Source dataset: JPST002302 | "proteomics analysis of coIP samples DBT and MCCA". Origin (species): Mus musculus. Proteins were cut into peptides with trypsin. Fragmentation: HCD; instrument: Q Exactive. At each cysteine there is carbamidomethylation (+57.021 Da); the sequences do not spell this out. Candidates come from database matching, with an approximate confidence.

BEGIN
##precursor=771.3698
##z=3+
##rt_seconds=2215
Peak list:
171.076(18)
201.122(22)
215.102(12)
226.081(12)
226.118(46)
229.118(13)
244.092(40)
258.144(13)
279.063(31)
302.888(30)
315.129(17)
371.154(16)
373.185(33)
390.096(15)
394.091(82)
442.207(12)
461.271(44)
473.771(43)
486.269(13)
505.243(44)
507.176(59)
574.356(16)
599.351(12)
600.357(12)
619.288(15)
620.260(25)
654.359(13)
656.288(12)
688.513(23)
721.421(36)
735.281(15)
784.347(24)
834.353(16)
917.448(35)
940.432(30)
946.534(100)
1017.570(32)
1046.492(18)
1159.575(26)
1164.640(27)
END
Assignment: DM(+31.99)DLIDVNEAFAPQFLSVQK, 85%
Modified residues: dioxidation on M2
Explained intensity: 68%
Cleavages seen: 12 of 19
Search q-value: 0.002
Organism: Mus musculus
Measured neutral mass: 2311.088 Da
Order not fixed by the main ion series: D1-M2, N8-A10, P13-Q14, S17-K20
Assigned peaks: 201.122 internal LS; 215.102 internal DV; 226.081 internal NE-H2O; 226.118 internal PQ; 229.118 internal DL; 244.092 internal NE; 258.144 y2-NH3; 279.063 b2; 315.129 internal NEA; 373.185 internal PQF; 394.091 b3; 461.271 y4; 473.771 y8 2+; 486.269 internal PQFL; 507.176 b4; 574.356 y5; 620.260 b5; 721.421 y6; 735.281 b6; 834.353 b7; 946.534 y8; 1017.570 y9; 1164.640 y10